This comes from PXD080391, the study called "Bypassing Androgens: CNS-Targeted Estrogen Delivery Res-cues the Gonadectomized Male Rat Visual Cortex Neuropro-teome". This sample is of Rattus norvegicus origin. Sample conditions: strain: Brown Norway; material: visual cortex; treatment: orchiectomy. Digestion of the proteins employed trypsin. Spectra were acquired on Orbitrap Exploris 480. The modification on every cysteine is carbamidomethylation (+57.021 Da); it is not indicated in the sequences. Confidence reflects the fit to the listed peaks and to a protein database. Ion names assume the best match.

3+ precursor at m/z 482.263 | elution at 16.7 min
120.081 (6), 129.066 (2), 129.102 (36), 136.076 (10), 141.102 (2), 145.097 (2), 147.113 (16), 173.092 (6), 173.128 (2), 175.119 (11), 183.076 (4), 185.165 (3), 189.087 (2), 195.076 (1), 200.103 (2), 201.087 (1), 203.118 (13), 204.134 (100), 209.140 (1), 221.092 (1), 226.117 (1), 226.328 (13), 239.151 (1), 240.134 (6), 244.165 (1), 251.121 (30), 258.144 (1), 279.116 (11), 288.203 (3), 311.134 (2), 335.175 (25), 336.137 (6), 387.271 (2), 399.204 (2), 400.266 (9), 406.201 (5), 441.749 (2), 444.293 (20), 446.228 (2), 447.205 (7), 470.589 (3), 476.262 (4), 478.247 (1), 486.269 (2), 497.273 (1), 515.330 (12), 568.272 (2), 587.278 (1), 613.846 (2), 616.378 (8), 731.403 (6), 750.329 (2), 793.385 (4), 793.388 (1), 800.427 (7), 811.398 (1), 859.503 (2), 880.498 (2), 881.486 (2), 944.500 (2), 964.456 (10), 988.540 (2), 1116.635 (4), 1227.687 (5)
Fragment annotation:
444.29	y4
515.33	y5
175.12	y1
616.38	y6
173.09	a2
731.40	y7
406.20	b7-H2O²⁺
183.08	b2-H2O
1116.64	y10
476.26	precursor-H2O³⁺
288.20	y2
568.27	b5-H2O
988.54	y9
613.85	y11-H2O²⁺
387.27	y3
859.50	y8
311.13	b3-H2O
201.09	b2
811.40	b7-H2O
Call: EAQKEKDTAGVIR - 0.99
Share of listed intensity explained: 21% | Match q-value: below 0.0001 | Protein match: Protein phosphatase 1 regulatory subunit 12A (Ppp1r12a, Q10728) | Observed mass: 1443.767 Da